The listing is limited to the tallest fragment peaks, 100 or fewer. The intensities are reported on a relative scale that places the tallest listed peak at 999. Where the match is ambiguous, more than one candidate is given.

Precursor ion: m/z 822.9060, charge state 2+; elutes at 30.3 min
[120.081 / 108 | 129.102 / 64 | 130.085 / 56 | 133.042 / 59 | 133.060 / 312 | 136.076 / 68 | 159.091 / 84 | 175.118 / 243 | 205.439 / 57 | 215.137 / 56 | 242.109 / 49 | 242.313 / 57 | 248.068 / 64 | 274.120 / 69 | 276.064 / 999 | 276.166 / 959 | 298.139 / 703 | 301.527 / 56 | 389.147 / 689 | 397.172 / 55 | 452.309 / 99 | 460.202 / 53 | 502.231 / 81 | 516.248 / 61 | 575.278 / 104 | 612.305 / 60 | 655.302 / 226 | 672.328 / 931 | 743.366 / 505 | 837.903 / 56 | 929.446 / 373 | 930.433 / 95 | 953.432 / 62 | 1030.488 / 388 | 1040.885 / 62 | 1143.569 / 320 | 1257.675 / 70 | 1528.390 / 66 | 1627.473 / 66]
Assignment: DC[Carbamidomethyl]LILTWAPPSDTR - 99%
Modifications: carbamidomethylation on C2
Elemental formula: C72H113N19O23S
Precursor mass error: -0.2 ppm
Intensity explained: 73%
Bond coverage: 10 of 13
Neutral mass: 1643.797 Da
Residues whose order the peaks leave open: D1-C2, P10-D12
Peak labels:
* 133.042 = immonium C(cam)
* 159.091 = immonium W
* 175.118 = y1
* 215.137 = internal LT
* 248.068 = a2
* 274.120 = internal C[Carbamidomethyl]L
* 276.064 = b2
* 276.166 = y2
* 389.147 = b3
* 397.172 = internal PPSD
* 502.231 = b4
* 575.278 = y5
* 655.302 = y6-NH3
* 672.328 = y6
* 743.366 = y7
* 929.446 = y8
* 1030.488 = y9
* 1143.569 = y10

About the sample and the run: Species: Homo sapiens. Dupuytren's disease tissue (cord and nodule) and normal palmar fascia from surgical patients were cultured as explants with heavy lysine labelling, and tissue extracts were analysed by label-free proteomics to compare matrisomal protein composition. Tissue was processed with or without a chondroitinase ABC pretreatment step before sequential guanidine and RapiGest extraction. The peptides come from proteins digested with trypsin. Mass spectrometer used: Q Exactive.